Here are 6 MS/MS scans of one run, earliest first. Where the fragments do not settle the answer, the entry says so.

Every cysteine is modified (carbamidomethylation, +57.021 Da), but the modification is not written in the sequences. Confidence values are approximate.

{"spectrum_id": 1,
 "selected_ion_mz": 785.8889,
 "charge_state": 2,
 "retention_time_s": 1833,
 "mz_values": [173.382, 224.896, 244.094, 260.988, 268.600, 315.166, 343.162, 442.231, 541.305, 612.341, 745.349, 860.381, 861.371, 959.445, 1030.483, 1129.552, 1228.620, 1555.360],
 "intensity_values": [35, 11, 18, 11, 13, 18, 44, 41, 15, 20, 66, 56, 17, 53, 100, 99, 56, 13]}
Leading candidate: DAGVVVAVN(+0.98)PTEAGDR (confidence 90%)
Peak annotations: y7 (745.349), y8 +N(+0.98) (860.381), y9 +V (959.445), y10 +A (1030.483), y11 +V (1129.552), y12 +V (1228.620), b3 +DAG (244.094), b4 +V (343.162), b5 +V (442.231), b6 +V (541.305), b7 +A (612.341), a4 (315.166)

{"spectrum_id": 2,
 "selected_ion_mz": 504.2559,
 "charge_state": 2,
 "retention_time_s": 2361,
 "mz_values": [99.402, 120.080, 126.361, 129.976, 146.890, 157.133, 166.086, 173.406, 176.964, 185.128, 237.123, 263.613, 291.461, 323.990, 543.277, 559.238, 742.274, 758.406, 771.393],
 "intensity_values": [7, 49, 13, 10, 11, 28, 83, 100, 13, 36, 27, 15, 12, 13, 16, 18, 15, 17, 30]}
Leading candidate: ALVDSGIDAF (confidence 85%)
Peak annotations: y1 +F (166.086), y2 +A (237.123), b2 +AL (185.128), b6 (543.277), b8 +ID (771.393), a2 (157.133), imm. F (120.080)

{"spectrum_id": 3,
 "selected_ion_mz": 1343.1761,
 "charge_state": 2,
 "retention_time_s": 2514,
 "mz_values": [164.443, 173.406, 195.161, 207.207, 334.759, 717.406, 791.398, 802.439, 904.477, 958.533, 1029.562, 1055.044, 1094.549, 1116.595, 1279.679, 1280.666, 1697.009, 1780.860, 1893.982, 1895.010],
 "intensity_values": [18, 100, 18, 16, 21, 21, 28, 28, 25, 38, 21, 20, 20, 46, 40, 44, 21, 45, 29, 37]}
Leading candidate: FVESGGTLIDTADVYSAGVSEQIIGR selected as M+1 (confidence 90%)
Peak annotations: y7 (802.439), y9 +GV (958.533), y10 +A (1029.562), y11 +S (1116.595), y12 +Y (1279.679), y17 (1780.860), y18 +I (1893.982), b8 (791.398), b9 +I (904.477)

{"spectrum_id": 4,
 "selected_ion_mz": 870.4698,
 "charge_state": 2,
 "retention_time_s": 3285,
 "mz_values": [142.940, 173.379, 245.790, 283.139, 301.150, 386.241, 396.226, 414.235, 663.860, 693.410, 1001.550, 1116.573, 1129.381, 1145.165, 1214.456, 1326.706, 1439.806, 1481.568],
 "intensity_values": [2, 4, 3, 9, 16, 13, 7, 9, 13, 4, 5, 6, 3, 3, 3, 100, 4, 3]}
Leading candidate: AGTAIPLDWLVQ(+0.98)ELGR (confidence 80%)
Peak annotations: y8 (1001.550), y9 +D (1116.573), y11 +PL (1326.706), y11²⁺ (663.860), y12 +I (1439.806), b4 (301.150), b5 +I (414.235), b4-H2O (283.139), b5-H2O (396.226), a5 (386.241)

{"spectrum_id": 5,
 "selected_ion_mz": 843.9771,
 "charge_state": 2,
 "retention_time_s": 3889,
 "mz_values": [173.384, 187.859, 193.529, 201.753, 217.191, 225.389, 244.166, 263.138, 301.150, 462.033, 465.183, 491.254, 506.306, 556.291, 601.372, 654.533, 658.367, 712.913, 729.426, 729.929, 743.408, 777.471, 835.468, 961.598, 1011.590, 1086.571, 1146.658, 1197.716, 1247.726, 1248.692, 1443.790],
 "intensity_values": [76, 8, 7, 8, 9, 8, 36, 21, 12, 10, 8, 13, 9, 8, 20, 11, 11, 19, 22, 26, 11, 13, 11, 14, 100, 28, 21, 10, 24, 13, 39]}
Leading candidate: VYIN(+0.98)GKPIAEPFLPK (confidence 90%)
Peak annotations: y2 +PK (244.166), y5 +PFL (601.372), y9 (1011.590), y13²⁺ (712.913), b2 +VY (263.138), b4 +IN(+0.98) (491.254), b13 (1443.790), parent-NH3²⁺ (835.468), int(N(+0.98)GK) (301.150)

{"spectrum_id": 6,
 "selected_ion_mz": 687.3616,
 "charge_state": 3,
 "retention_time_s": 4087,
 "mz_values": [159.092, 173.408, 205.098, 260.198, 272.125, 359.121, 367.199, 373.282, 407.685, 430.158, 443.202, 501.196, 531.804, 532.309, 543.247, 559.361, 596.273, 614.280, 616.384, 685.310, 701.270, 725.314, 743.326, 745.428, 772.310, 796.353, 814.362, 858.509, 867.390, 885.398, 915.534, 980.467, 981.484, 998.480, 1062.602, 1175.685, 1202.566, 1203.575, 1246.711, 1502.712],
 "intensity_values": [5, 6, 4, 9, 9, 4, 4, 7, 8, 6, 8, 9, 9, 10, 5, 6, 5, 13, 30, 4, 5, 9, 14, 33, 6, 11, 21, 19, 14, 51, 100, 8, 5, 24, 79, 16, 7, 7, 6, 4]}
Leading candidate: EAALN(+0.98)GGEAAIFGLEGWLLK (confidence 95%)
Peak annotations: y2 +LK (260.198), y3 +L (373.282), y4 +W (559.361), y5 +G (616.384), y6 +E (745.428), y7 +L (858.509), y8 +G (915.534), y9 +F (1062.602), y9²⁺ (531.804), y10 +I (1175.685), b3 +EAA (272.125), b7 (614.280), b8 +E (743.326), b9 +A (814.362), b10 +A (885.398), b11 +I (998.480), b13 +FG (1202.566), b4-H2O (367.199), b7-H2O (596.273), b8-H2O (725.314), b9-H2O (796.353), b10-H2O (867.390), b11-H2O (980.467), int(FG) (205.098), int(N(+0.98)GGE) (359.121), imm. W (159.092), y9²⁺ isotope (532.309), b13 isotope (1203.575)

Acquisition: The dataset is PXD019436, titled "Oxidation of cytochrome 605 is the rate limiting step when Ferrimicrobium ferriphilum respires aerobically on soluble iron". The specimen is from Ferrimicrobium acidiphilum DSM 19497. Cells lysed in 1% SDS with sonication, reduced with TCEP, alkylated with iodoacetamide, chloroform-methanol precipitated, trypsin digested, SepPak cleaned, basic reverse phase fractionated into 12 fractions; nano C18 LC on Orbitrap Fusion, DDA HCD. Conditions of this sample: strain: DSM 19497; material: cells. Proteins were proteolysed with trypsin. MS/MS on Orbitrap Fusion, fragmentation by HCD.